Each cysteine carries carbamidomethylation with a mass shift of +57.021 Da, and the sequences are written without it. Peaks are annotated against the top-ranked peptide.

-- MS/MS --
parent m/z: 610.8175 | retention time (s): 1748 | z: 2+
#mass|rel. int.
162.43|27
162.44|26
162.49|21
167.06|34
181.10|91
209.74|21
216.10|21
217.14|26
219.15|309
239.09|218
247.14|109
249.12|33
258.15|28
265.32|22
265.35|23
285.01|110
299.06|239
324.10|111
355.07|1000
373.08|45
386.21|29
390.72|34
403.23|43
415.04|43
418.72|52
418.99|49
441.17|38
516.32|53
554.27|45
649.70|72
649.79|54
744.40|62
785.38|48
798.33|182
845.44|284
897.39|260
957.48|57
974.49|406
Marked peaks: 974.49 [y8], 219.15 [a2], 845.44 [y7], 247.14 [b2], 744.40 [y6], 516.32 [y4], 403.23 [y3], 386.21 [y3-NH3], 258.15 [y2-NH3]
Call: VFETNNLQQK
P(correct): 0.99
Modified residues: none | Formula: C53H85N15O18 | Calculated monoisotopic mass: 1219.6197 Da | Precursor error: +0.6 ppm | Order not shown by the fragments: V1-F2, Q8-K10

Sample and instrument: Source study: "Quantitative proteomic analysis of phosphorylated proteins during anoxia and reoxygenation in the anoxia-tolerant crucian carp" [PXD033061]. Biological source: Carassius carassius. Sample details: material: brain; extract: phosphopeptides (TiO2 enrichment). Peptides were generated by digestion with trypsin. Data acquired on Q Exactive.